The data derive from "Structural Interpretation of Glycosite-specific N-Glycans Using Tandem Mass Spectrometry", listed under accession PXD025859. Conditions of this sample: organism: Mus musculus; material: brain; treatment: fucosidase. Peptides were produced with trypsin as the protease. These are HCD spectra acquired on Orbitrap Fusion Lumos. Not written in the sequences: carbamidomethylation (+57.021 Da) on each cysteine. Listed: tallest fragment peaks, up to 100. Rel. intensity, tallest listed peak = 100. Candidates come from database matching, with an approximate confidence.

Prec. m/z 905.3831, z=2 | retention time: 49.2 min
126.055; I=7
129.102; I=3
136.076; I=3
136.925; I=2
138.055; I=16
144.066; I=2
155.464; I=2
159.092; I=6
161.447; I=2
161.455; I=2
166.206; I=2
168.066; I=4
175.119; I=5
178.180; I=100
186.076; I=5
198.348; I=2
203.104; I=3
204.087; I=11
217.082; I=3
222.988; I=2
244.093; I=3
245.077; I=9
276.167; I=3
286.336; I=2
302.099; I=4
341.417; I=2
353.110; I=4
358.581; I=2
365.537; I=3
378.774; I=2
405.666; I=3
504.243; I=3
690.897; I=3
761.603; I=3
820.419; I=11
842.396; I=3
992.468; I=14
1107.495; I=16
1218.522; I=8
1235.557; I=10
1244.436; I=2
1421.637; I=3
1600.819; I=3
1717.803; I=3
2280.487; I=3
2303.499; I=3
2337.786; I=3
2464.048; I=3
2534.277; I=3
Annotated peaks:
- y1, 175.119
- y2, 276.167
- y7, 820.419
- y9, 992.468
- y10, 1107.495
- y11, 1235.557
- y12, 1421.637
- b2, 245.077
- b3, 302.099
- y11-NH3, 1218.522
- a2, 217.082
- W immonium, 159.092
ID: DEGSWQDGDSSQEITR
Match confidence: 0.99
Modified residues: none | Formula: C72H108N22O33 | Calculated mass: 1808.7449 Da | Explained intensity: 29% | Bonds covered: 9 of 15 | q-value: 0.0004 | Source protein: 182 kDa tankyrase-1-binding protein (Tnks1bp1, P58871) | Precursor neutral mass: 1808.752 Da | Residues the ladder does not order: D1-E2, G8-D9, S10-I14